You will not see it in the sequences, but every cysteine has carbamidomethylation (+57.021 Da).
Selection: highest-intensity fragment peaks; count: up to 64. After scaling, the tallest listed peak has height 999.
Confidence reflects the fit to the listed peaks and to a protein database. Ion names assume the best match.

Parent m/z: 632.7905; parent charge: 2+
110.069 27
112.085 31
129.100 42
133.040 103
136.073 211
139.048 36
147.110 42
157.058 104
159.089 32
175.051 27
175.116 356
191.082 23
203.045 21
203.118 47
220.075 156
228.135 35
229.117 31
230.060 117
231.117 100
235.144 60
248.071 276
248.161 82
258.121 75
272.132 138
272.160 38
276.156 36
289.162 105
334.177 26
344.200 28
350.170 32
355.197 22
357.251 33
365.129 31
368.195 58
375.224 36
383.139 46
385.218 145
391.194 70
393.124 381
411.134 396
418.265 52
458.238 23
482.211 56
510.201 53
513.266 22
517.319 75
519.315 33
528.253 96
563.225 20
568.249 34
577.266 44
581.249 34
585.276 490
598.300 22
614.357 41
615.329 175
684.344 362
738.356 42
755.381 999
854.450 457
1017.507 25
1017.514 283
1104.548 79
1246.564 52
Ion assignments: 391.19 y3, 528.25 y4, 585.28 y5, 684.34 y6, 755.38 y7, 854.45 y8, 1017.51 y9, 1104.55 y10, 248.07 b2, 411.13 b3, 510.20 b4, 568.25 y5-17, 738.36 y7-17, 230.06 b2-18, 393.12 b3-18, 563.23 b5-18, 220.08 a2, 383.14 a3, 482.21 a4, 228.14 int(AVG), 334.18 int(YVA), 350.17 int(SYV)
Candidate: CSYVAVGHSER
How sure: firm, 99%
Competing matches: -
Elemental formula: C52H81N17O18S | Explained intensity: 62% | Bonds covered: 8 of 10 | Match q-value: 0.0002 | From protein: Triosephosphate isomerase (tpiA2, A0ABY3ZA78) | Position in protein: 94-104 | Taxon: Streptomyces rimosus

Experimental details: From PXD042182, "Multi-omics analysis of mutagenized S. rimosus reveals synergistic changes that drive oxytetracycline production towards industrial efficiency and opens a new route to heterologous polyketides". The material is from Streptomyces rimosus subsp. rimosus. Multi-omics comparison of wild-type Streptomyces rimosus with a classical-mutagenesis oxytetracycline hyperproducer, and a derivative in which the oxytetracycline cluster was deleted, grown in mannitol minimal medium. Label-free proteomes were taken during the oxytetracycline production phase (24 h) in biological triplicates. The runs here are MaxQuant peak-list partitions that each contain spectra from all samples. Recorded for this sample: material: cells. Proteins were cut into peptides with trypsin. Note that the instrument was Q Exactive HF. The software merged each recognised isotope cluster into one peak at charge 1.